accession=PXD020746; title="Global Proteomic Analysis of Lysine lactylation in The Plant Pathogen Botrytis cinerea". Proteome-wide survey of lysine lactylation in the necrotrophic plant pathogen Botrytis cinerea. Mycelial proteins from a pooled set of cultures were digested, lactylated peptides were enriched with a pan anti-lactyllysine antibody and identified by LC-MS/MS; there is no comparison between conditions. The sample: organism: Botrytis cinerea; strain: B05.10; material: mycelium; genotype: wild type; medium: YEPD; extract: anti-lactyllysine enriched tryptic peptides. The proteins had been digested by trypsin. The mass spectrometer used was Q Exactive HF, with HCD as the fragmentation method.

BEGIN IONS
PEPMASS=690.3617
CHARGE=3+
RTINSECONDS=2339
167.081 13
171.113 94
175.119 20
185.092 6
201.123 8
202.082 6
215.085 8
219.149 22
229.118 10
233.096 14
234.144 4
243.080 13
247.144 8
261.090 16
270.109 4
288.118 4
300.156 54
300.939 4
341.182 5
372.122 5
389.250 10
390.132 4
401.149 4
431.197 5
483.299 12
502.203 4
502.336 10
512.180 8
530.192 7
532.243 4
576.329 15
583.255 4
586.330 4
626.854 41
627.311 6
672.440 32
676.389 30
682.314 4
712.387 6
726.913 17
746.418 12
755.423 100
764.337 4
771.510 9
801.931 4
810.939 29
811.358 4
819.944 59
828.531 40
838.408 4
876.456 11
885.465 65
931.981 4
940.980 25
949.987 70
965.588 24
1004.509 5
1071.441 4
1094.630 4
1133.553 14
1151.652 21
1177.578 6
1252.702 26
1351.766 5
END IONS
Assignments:
175.119	y1
389.250	y2
502.336	y3
672.440	y5
771.510	y6
828.531	y7
965.588	y8
483.299	y8 2+
1094.630	y9
1151.652	y10
576.329	y10 2+
1252.702	y11
626.854	y11 2+
1351.766	y12
676.389	y12 2+
726.913	y13 2+
755.423	y14 2+
819.944	y15 2+
885.465	y16 2+
949.987	y17 2+
171.113	b2
300.156	b3
431.197	b4
746.418	y14-H2O 2+
810.939	y15-H2O 2+
876.456	y16-H2O 2+
940.980	y17-H2O 2+
201.123	internal-TV
229.118	internal-VE
233.096	internal-EM-CO
243.080	internal-EM-H2O
261.090	internal-EM
270.109	internal-EGT-H2O
288.118	internal-EGT
372.122	internal-EME-H2O
390.132	internal-EME
Plausible peptides:
* AVEMEGTVTGEHGVGLIK[+86.0368]R, probability 90%
Mods: hydroxyisobutyrylation on K18; Calculated mass: 2068.0623 Da; Mass error: +0.5 ppm; Share of listed intensity explained: 84%; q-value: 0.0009; Neutral mass: 2068.063 Da; Residues the ladder does not order: A1-V2, G15-L16